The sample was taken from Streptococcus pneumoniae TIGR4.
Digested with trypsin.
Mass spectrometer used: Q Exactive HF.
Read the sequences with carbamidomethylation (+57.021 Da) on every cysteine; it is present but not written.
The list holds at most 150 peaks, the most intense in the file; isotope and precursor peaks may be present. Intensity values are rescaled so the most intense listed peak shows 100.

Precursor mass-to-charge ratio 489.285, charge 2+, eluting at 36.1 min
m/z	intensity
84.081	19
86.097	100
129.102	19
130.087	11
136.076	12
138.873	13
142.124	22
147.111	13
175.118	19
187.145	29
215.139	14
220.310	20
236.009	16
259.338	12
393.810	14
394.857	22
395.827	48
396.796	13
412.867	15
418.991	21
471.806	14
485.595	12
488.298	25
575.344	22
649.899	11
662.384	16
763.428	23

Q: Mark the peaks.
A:
* 175.118 = y1 +R
* 575.344 = y5
* 662.384 = y6 +S
* 763.428 = y7 +T
* 215.139 = b2 +LT
* 187.145 = a2
* 86.097 = immonium L/I

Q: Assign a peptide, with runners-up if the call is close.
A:
#1 LTTSSLVTR: 0.99

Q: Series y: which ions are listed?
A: y1, y5, y6 and y7.

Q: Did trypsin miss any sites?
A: No site was missed.

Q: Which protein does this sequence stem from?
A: ABC transporter, ATP-binding/permease protein (SP_1358, A0A0H2UQR4), residues 107 to 115.